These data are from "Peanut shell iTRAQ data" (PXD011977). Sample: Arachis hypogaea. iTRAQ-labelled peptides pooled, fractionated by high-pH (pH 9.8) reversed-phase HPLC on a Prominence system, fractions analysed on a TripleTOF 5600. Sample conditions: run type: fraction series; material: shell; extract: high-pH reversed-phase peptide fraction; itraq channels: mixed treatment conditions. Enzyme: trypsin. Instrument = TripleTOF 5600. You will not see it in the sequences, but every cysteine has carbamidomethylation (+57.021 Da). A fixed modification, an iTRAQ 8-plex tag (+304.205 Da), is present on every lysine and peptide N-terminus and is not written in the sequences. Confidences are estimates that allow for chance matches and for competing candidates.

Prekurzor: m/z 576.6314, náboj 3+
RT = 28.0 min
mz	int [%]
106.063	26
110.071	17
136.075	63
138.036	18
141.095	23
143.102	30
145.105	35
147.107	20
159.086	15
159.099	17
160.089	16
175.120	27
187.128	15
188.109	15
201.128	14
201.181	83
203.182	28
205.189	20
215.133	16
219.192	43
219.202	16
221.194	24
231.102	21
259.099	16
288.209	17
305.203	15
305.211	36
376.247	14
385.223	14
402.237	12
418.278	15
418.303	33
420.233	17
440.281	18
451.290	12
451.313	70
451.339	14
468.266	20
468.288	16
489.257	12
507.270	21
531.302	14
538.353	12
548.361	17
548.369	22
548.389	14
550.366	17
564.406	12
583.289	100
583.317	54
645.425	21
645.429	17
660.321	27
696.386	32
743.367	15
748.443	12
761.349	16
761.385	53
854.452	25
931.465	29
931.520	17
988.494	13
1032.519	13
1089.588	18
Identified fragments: 136.075 (immonium Y); 175.120 (y1+); 288.209 (y2+); 305.211 (tag ion); 385.223 (y3-NH3+); 402.237 (y3+); 440.281 (a1+); 468.266 (b1+); 531.302 (y4+); 583.289 (b2+); 660.321 (y5+); 696.386 (b3+); 743.367 (y6-H2O+); 761.385 (y6+); 854.452 (b5+); 931.465 (y8+); 1032.519 (y9+)
First choice: YDITGLTEENLR [near certain, 99%]
Formula: C68[13C]7H122N19[15N]O26
Calculated mass: 1726.9044 Da
Residues whose order the peaks leave open: none